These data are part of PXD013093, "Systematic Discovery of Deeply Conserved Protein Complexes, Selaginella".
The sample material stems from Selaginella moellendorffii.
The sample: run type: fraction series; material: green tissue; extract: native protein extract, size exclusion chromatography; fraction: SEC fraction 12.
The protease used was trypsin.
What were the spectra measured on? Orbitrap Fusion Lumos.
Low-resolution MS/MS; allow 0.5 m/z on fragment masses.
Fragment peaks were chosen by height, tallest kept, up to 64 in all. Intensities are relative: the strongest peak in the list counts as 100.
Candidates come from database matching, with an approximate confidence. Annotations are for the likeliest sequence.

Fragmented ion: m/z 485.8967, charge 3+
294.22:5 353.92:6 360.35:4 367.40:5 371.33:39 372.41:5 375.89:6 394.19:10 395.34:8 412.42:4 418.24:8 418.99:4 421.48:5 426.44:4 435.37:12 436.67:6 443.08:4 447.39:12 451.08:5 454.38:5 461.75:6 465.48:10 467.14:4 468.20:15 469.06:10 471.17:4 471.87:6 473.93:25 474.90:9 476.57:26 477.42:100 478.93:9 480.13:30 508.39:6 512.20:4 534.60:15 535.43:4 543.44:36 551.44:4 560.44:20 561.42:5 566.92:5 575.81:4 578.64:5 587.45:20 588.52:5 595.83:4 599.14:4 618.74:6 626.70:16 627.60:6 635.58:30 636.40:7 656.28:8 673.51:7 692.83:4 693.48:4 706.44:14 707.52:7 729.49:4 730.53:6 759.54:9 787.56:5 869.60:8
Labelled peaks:
371.33 y3
587.45 y5
635.58 y10^2+
706.44 b6
869.60 b7
435.37 b7^2+
543.44 b9^2+
560.44 b5-NH3
534.60 b9-H2O^2+
480.13 prec-H2O^3+
372.41 y3 13C
561.42 b5-NH3 13C
588.52 y5 13C
707.52 b6 13C
Peptide candidates: {"ADDKFEYTDPVR": "strong"}
PTMs: none
Formula: C64H94N16O23
Mass error: +0.3 ppm
Matched intensity: 35%
Bond coverage: 4 of 11
Measured neutral mass: 1454.668 Da
Residues whose order the peaks leave open: A1-D2, D3-E6, T8-D9, P10-R12